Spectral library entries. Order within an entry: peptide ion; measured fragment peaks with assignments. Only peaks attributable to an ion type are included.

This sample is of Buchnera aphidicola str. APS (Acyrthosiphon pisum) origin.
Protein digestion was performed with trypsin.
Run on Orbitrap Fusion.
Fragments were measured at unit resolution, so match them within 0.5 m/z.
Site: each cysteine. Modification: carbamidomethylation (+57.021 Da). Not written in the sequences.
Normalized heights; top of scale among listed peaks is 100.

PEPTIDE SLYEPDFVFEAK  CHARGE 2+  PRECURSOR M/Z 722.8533
120.09	17	imm F
129.12	27	y1-H2O
136.04	97	imm Y
173.12	86	a2
200.21	9	y2-H2O
201.18	36	b2
218.20	14	y2
364.29	29	b3
494.32	29	y4
593.41	13	y5
740.41	16	y6
838.56	8	y7-NH3
855.58	22	y7
952.56	100	y8
953.55	28	y8 isotope
1081.61	19	y9
1082.64	10	y9 isotope
1244.72	26	y10
1245.69	12	y10 isotope
Estimated confidence: confident